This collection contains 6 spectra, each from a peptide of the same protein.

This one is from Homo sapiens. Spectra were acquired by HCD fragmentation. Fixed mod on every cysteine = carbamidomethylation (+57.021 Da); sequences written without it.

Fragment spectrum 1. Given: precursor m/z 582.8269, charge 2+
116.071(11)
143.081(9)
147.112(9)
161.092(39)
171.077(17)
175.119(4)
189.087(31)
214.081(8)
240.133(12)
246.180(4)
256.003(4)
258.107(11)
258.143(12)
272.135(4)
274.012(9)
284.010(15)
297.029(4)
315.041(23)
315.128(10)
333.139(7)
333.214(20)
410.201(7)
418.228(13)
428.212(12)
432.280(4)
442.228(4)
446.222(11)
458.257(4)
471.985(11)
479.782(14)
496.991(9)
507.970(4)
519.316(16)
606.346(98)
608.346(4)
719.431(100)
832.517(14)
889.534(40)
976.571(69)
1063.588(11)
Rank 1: TSSGLISSVSVK
Assignment confidence: 99%
Alternative assignments: none found
Assignments: 147.112 [y1] | 246.180 [y2] | 333.214 [y3] | 432.280 [y4] | 519.316 [y5] | 606.346 [y6] | 719.431 [y7] | 832.517 [y8] | 889.534 [y9] | 976.571 [y10] | 1063.588 [y11] | 189.087 [b2] | 333.139 [b4] | 446.222 [b5] | 479.782 [y10-H2O^2+] | 171.077 [b2-H2O] | 258.107 [b3-H2O] | 315.128 [b4-H2O] | 428.212 [b5-H2O] | 161.092 [a2] | 418.228 [a5] | 240.133 [int. SGL-H2O] | 258.143 [int. SGL]

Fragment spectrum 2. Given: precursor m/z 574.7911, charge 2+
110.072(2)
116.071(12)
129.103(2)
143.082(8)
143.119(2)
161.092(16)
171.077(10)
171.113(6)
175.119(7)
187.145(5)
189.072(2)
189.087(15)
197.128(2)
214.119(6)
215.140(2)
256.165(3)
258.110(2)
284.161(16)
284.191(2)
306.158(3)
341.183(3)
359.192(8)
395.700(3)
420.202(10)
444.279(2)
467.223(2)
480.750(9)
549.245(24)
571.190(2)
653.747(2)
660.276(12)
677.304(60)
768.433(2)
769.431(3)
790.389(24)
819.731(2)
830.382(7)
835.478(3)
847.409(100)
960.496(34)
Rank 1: STLGLQENMR
Assignment confidence: 99%
Alternative assignments: none found
Assignments: 175.119 [y1] | 306.158 [y2] | 420.202 [y3] | 549.245 [y4] | 677.304 [y5] | 790.389 [y6] | 395.700 [y6^2+] | 847.409 [y7] | 960.496 [y8] | 480.750 [y8^2+] | 189.087 [b2] | 359.192 [b4] | 660.276 [y5-NH3] | 830.382 [y7-NH3] | 171.077 [b2-H2O] | 284.161 [b3-H2O] | 341.183 [b4-H2O] | 161.092 [a2] | 143.119 [int. LG-CO] | 171.113 [int. LG] | 187.145 [int. TL-CO] | 197.128 [int. TL-H2O] | 215.140 [int. TL] | 258.110 [int. QE]

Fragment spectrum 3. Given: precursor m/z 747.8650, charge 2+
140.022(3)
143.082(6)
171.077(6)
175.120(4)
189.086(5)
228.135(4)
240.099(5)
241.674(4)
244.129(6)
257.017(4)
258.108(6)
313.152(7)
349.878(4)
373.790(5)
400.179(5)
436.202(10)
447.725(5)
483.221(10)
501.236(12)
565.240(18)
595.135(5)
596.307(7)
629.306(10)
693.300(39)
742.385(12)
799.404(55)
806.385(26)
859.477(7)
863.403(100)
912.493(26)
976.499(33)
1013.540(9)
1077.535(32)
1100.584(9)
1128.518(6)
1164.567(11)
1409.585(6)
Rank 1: AATSSTLGLQENM[Oxidation]R
Assignment confidence: 99%
Alternative assignments: none found
Assignments: 175.120 [y1] | 436.202 [y3] | 565.240 [y4] | 693.300 [y5] | 806.385 [y6] | 863.403 [y7] | 976.499 [y8] | 1077.535 [y9] | 1164.567 [y10] | 143.082 [b2] | 244.129 [b3] | 629.306 [y5-CH4SO] | 742.385 [y6-CH4SO] | 799.404 [y7-CH4SO] | 1013.540 [y9-CH4SO] | 313.152 [b4-H2O] | 400.179 [b5-H2O] | 501.236 [b6-H2O] | 912.493 [b10-H2O] | 171.077 [int. TS-H2O] | 189.086 [int. TS] | 240.099 [int. QE-H2O] | 258.108 [int. QE]

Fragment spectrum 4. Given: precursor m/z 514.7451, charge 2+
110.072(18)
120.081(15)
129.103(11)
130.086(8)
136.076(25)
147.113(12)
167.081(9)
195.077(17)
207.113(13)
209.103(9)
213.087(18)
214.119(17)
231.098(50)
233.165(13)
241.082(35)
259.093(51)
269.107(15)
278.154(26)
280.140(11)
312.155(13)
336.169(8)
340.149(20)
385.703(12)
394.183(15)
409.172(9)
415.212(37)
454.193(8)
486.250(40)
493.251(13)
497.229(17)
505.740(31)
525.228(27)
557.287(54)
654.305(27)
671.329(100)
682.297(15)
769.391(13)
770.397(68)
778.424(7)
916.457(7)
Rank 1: EEVNAAHMK
Assignment confidence: 99%
Alternative assignments: none found
Assignments: 147.113 [y1] | 278.154 [y2] | 415.212 [y3] | 486.250 [y4] | 557.287 [y5] | 671.329 [y6] | 336.169 [y6^2+] | 770.397 [y7] | 385.703 [y7^2+] | 259.093 [b2] | 129.103 [y1-H2O] | 130.086 [y1-NH3] | 654.305 [y6-NH3] | 241.082 [b2-H2O] | 340.149 [b3-H2O] | 454.193 [b4-H2O] | 525.228 [b5-H2O] | 231.098 [a2] | 505.740 [p-H2O^2+] | 209.103 [int. AH] | 214.119 [int. VN] | 269.107 [int. HM] | 280.140 [int. AAH] | 394.183 [int. NAAH] | 110.072 [H immonium]

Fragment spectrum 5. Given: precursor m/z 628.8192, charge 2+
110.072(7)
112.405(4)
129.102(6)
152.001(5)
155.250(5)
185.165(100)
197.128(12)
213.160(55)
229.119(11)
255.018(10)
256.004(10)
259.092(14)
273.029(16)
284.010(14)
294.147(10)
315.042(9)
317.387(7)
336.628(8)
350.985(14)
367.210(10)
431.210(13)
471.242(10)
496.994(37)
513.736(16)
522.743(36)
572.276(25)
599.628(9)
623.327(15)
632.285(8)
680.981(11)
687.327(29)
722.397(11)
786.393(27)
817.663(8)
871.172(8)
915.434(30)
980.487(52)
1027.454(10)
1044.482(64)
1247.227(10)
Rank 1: LVEEVNAAHM[Oxidation]K
Assignment confidence: 99%
Alternative assignments: none found
Assignments: 294.147 [y2] | 431.210 [y3] | 687.327 [y6] | 786.393 [y7] | 915.434 [y8] | 1044.482 [y9] | 522.743 [y9^2+] | 572.276 [y10^2+] | 213.160 [b2] | 471.242 [b4] | 129.102 [y1-H2O] | 367.210 [y3-CH4SO] | 623.327 [y6-CH4SO] | 722.397 [y7-CH4SO] | 1027.454 [y9-NH3] | 513.736 [y9-H2O^2+] | 185.165 [a2] | 229.119 [int. VE] | 259.092 [int. EE] | 110.072 [H immonium]

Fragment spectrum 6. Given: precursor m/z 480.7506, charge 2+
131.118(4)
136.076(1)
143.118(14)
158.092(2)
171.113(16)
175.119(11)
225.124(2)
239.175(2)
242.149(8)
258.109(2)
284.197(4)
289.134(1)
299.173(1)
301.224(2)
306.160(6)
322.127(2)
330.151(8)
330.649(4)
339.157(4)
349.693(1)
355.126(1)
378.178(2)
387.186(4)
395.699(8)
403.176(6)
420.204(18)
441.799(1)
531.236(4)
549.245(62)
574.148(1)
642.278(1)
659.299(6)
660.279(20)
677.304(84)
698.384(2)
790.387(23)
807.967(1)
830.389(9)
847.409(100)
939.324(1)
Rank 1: LGLQENMR
Assignment confidence: 99%
Alternative assignments: none found
Assignments: 175.119 [y1] | 306.160 [y2] | 420.204 [y3] | 549.245 [y4] | 677.304 [y5] | 339.157 [y5^2+] | 790.387 [y6] | 395.699 [y6^2+] | 847.409 [y7] | 171.113 [b2] | 284.197 [b3] | 158.092 [y1-NH3] | 289.134 [y2-NH3] | 403.176 [y3-NH3] | 531.236 [y4-H2O] | 659.299 [y5-H2O] | 660.279 [y5-NH3] | 330.151 [y5-H2O^2+] | 387.186 [y6-NH3^2+] | 830.389 [y7-NH3] | 143.118 [a2] | 242.149 [int. LQ] | 258.109 [int. QE] | 299.173 [int. GLQ]

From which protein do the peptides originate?
P2X purinoceptor 1 (P2RX1, P51575).

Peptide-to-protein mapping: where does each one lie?
TSSGLISSVSVK (57-68), LVEEVNAAHMK (205-215), EEVNAAHMK (207-215), AATSSTLGLQENMR (384-397), STLGLQENMR (388-397), LGLQENMR (390-397).

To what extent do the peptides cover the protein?
covered=37; length=399 residues; coverage=9%